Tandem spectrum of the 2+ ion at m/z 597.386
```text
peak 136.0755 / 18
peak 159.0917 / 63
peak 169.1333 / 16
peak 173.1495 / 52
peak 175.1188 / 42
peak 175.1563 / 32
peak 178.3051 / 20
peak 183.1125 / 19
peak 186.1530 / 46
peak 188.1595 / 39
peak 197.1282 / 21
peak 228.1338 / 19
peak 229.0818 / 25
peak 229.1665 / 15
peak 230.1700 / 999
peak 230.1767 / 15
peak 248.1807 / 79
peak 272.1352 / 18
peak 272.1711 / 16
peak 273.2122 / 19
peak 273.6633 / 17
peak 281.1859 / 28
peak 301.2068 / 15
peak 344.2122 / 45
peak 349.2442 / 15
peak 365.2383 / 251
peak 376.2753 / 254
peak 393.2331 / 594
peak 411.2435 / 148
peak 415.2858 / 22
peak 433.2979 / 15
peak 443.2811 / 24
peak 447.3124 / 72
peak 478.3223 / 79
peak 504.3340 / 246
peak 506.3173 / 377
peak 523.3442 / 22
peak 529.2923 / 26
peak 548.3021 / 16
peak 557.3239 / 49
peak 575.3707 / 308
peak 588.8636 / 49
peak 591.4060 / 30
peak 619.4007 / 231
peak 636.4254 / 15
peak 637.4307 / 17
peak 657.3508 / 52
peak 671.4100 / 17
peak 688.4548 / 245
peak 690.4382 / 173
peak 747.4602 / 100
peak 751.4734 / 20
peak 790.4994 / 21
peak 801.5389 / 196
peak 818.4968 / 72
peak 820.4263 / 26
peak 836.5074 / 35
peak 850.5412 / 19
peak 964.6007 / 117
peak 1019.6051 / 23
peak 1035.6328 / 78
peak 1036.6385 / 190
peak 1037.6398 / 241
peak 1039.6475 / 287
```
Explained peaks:
ion	m/z
cleaved tag	230.1700
b1	393.2331
b2	506.3173
y4	575.3707
y1	376.2753
a1	365.2383
y3	504.3340
y5	688.4548
b3	619.4007
y6	801.5389
b4	690.4382
b5	747.4602
a2	478.3223
y2	447.3124
b6	818.4968
a3	591.4060
a6	790.4994
imm Y	136.0755
Call: [TMT6plex]-YLLAGAK[TMT6plex] (prob. 99%)
Molecular formula: C51[13C]8H98N10[15N]2O13
Calculated mass: 1192.7585 Da
Cleavages seen: 6 of 6
Source protein: Myosin-11 (Myh11, O08638)
Organism: Mus musculus
Specificity: one end was not made by the enzyme
Order not shown by the fragments: none

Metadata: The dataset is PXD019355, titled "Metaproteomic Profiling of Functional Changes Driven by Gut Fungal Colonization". The biological material was derived from Mus musculus. Conditions of this sample: material: jejunal tissue. The digesting enzyme was trypsin. The peptide ions were fragmented by HCD; the mass spectrometer was Orbitrap Fusion Lumos.